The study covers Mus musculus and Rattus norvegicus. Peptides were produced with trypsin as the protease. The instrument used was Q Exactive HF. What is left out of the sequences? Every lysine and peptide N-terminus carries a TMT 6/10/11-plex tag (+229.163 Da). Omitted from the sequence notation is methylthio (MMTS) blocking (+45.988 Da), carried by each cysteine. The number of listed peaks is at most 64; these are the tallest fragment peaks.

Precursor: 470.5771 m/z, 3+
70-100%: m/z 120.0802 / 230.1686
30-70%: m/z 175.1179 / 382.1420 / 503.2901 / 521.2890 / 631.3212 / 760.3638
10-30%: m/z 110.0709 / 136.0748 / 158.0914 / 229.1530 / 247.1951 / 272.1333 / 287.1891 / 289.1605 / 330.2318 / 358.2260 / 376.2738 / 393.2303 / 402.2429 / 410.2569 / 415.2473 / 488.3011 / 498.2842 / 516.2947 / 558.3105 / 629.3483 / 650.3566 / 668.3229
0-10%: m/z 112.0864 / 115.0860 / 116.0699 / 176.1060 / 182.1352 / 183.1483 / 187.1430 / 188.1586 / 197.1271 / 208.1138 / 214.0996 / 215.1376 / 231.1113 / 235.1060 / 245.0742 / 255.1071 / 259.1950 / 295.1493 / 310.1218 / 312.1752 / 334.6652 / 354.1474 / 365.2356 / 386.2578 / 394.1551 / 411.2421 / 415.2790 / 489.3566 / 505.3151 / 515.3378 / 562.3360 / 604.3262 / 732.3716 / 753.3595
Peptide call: GAGTDEFTLNR - 99%
Mods: only the fixed ones | Monoisotopic mass: 1408.7149 Da | Error: -3.9 ppm
Explained peaks: 175.12 (y1), 289.16 (y2), 402.24 (y3), 503.29 (y4), 650.36 (y5), 287.19 (b1), 358.23 (b2), 415.25 (b3), 516.29 (b4), 631.32 (b5), 760.36 (b6), 158.09 (y1-NH3), 272.13 (y2-NH3), 498.28 (b4-H2O), 259.20 (a1), 330.23 (a2), 488.30 (a4), 732.37 (a6), 187.14 (internal-TL-CO), 197.13 (internal-TL-H2O), 215.14 (internal-TL), 245.07 (internal-DE), 112.09 (immonium R-NH3), 120.08 (immonium F), 230.17 (cleaved tag)